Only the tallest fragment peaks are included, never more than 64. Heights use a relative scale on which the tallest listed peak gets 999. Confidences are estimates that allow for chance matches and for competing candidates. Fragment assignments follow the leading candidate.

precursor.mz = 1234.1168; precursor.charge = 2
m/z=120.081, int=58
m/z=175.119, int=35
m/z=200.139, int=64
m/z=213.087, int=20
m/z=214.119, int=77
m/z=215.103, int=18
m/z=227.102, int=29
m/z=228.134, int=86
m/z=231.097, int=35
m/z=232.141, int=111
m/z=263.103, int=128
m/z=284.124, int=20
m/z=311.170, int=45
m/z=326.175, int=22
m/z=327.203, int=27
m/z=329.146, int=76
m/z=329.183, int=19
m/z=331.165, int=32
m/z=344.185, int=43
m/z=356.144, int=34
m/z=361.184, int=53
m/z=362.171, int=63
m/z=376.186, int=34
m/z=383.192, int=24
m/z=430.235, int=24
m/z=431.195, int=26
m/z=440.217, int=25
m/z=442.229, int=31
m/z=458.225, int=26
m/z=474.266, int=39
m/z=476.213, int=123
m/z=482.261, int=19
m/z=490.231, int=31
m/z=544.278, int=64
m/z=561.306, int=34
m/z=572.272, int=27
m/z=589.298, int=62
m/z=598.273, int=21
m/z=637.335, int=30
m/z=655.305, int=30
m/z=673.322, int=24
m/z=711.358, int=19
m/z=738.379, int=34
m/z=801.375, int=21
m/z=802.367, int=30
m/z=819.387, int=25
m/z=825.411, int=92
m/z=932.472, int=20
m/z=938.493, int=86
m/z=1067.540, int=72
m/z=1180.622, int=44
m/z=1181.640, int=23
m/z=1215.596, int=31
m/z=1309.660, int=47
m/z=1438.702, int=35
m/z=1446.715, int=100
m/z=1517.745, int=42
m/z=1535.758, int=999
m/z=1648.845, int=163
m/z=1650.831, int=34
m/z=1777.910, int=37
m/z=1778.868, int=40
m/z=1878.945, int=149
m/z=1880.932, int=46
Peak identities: [(175.119, "y1"), (232.141, "y2"), (361.184, "y3"), (474.266, "y4"), (637.335, "y5"), (738.379, "y6"), (825.411, "y7"), (938.493, "y8"), (1067.540, "y9"), (1180.622, "y10"), (1309.660, "y11"), (1438.702, "y12"), (1535.758, "y13"), (1648.845, "y14"), (1878.945, "y16"), (263.103, "b2"), (362.171, "b3"), (476.213, "b4"), (589.298, "b5"), (819.387, "b7"), (932.472, "b8"), (1517.745, "y13-H2O"), (572.272, "b5-NH3"), (673.322, "b6-NH3"), (801.375, "b7-H2O"), (802.367, "b7-NH3"), (561.306, "a5"), (200.139, "NI-CO internal"), (213.087, "TE-H2O internal"), (214.119, "VN internal"), (215.103, "DV internal"), (227.102, "PE internal"), (228.134, "NI internal"), (231.097, "TE internal"), (311.170, "NIT-H2O internal"), (327.203, "VNI internal"), (329.146, "DVN internal"), (329.183, "NIT internal"), (356.144, "PEE internal"), (442.229, "DVNI internal"), (458.225, "NITE internal"), (598.273, "PEEIE internal"), (711.358, "PEEIEL internal"), (120.081, "imm F")]
Candidate: FDVNITELPEEIELSTYIEGR (confidence 99%)
Elemental formula: C110H171N25O39 | Explained intensity: 82% | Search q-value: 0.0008 | Protein: RNA helicase (LOC118274820, A0A2H1VKS8) | Species: Spodoptera frugiperda | Observed mass: 2466.219 Da

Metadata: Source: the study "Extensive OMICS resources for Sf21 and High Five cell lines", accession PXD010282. The study's record names Spodoptera frugiperda and Trichoplusia ni. Conditions of this sample: strain: Sf21; material: cells; extract: tryptic peptides, high pH reversed-phase prefractionated; method: MaxQuant Andromeda peak list, HCD FTMS. Digest: trypsin. Note that fragments of known charge are reported as if singly charged.